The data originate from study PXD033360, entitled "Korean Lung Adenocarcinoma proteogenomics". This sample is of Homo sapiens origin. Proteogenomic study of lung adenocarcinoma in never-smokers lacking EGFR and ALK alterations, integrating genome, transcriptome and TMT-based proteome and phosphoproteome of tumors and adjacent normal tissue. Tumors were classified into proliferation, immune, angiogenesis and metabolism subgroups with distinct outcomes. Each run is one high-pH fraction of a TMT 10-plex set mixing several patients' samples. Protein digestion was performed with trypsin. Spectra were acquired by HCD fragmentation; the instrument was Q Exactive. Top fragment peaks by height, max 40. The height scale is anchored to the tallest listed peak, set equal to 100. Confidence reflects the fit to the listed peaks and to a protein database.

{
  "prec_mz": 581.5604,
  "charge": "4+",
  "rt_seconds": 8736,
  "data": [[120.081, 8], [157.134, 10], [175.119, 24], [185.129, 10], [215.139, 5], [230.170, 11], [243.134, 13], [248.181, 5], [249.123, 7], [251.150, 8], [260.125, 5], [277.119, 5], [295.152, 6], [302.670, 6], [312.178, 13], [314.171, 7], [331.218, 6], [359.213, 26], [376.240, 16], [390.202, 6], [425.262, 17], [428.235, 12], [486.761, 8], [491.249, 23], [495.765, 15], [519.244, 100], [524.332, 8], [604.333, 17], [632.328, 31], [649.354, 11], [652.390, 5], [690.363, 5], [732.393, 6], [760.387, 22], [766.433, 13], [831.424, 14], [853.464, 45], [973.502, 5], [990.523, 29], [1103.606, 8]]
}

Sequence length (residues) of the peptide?
It has 17 residues.

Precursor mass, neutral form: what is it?
With 1.00728 as the proton mass, (m/z − 1.00728) × 4 = 2322.212 Da.

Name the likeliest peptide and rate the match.
(+229.16)-EC(+57.02)LQALEFLHSNQVIHR (firm, 99%)

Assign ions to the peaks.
[(175.119, "y1"), (312.178, "y2"), (425.262, "y3"), (524.332, "y4"), (652.390, "y5"), (766.433, "y6"), (853.464, "y7"), (990.523, "y8"), (495.765, "y8++"), (1103.606, "y9"), (690.363, "y11++"), (359.213, "b1"), (519.244, "b2"), (632.328, "b3"), (760.387, "b4"), (831.424, "b5"), (295.152, "y2-NH3"), (973.502, "y8-NH3"), (486.761, "y8-H2O++"), (331.218, "a1"), (491.249, "a2"), (604.333, "a3"), (732.393, "a4"), (157.134, "internal-AL-CO"), (185.129, "internal-AL"), (215.139, "internal-LE-CO"), (243.134, "internal-LE"), (249.123, "internal-EF-CO"), (251.150, "internal-LH"), (277.119, "internal-EF"), (314.171, "internal-ALE"), (390.202, "internal-LEF"), (120.081, "immonium F"), (230.170, "tag ion")]

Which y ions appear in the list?
y1, y2, y3, y4, y5, y6, y7, y8, y9 and y11.